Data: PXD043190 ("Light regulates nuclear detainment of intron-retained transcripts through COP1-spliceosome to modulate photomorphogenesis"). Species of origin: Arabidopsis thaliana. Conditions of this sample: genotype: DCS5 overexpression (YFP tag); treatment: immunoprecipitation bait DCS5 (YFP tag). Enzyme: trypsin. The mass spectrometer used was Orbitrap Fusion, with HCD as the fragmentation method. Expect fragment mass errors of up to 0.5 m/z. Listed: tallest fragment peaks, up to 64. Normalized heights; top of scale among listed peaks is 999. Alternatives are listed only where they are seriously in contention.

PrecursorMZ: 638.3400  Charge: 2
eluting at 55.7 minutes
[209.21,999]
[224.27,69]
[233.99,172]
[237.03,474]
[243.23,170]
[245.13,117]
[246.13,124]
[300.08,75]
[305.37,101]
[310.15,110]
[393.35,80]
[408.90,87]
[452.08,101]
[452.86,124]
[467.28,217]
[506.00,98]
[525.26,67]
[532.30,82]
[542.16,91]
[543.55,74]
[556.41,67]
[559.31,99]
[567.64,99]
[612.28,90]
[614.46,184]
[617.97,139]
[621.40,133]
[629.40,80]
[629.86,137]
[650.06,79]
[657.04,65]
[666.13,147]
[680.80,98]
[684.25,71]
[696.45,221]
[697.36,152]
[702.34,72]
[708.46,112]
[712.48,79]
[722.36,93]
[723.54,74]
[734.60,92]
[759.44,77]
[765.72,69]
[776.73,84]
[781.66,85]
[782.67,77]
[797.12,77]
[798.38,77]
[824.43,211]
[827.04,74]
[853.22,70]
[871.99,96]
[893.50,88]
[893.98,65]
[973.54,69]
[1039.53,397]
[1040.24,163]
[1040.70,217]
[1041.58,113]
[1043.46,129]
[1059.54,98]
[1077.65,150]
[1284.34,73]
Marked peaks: 233.99 is y2+, 305.37 is y3+, 452.08 is y4+, 300.08 is y5++, 696.45 is y6+, 1039.53 is y9+, 237.03 is b2+, 467.28 is b4+, 824.43 is b7+, 209.21 is a2+, 310.15 is a3+, 629.40 is prec-H2O++
Peptide call: HVTELPFFASK - secure
Modifications: none; Formula: C61H90N14O16; Monoisotopic mass: 1274.6659 Da; Precursor error: -0.4 ppm; Matched intensity: 38%; Backbone bonds with an ion: 7 of 10; Order not fixed by the main ion series: H1-V2, T3-E4, S10-K11